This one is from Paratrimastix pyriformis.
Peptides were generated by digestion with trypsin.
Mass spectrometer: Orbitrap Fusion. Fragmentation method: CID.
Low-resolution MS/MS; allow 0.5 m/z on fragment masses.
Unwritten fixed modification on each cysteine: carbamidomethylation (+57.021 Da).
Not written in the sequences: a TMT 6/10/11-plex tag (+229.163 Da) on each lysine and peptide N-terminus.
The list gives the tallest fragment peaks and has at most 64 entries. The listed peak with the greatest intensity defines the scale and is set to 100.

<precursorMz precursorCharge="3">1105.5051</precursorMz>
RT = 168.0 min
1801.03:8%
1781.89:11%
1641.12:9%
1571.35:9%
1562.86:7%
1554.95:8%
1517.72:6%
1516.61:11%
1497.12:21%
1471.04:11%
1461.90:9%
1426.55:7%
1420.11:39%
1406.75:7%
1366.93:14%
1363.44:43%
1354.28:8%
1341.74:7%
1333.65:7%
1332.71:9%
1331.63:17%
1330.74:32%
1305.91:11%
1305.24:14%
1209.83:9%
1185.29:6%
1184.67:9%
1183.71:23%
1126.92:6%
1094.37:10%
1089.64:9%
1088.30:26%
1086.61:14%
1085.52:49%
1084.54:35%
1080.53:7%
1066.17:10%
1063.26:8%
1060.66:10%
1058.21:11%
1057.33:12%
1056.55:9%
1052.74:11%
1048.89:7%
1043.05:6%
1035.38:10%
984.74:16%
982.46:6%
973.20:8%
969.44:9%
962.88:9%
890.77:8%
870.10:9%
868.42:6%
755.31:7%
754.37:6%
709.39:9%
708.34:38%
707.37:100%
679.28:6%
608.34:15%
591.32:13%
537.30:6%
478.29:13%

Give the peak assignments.
y4 (478.29) | b2 (537.30) | y5 (591.32) | b3 (608.34) | b4 (707.37) | b4 13C (708.34) | y6 (754.37) | y7 (868.42) | b14-H2O^2 (890.77) | y8 (969.44) | b7 (1080.53) | y9 (1084.54) | y10 (1183.71) | y10 13C (1184.67) | y11 (1330.74) | y11 13C (1331.63) | y23^2 (1354.28)

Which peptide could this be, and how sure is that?
CFAVPFEENDDGSTWFVDTNYITAMR
How sure: very high

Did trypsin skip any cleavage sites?
The peptide contains none.

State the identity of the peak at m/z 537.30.
The identity of the m/z 537.30 peak is b2: the first 2 residues (CF), charge 1+.

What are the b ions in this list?
b2, b3, b4 and b7.